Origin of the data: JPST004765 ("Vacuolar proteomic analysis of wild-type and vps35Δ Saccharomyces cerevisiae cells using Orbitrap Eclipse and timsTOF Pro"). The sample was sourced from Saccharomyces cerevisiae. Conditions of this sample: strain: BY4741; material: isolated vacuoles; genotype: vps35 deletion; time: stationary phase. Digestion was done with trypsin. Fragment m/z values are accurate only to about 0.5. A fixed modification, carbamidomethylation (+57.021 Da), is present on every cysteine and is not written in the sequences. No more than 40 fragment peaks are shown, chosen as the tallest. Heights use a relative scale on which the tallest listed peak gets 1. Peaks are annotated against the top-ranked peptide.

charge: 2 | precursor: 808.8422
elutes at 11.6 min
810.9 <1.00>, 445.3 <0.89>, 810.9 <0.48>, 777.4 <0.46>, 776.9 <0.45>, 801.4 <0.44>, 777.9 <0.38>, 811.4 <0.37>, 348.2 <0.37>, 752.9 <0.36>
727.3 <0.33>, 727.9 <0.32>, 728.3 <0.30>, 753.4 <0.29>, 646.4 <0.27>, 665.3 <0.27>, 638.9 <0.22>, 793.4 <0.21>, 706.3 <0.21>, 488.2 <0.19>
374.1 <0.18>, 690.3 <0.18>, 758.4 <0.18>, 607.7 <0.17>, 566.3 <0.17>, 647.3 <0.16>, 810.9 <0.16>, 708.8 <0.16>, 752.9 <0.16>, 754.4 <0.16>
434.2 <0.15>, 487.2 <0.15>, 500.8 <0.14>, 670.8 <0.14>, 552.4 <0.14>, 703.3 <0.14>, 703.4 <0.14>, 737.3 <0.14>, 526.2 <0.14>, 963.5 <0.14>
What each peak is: 374.1: y3 +QVK | 665.3: y5 +MC | 727.3: y12++ | 348.2: b3 +YPS | 706.3: b6 +NED | 445.3: b4-NH3 | 434.2: a4
Top candidate: YPSNEDM(+15.99)VMCQVK - fairly high
Modifications: oxidation on M7; Theoretical neutral mass: 1615.6681 Da; Mass error: +1.1 ppm; Intensity explained: 22%; Protein's organism: Saccharomyces cerevisiae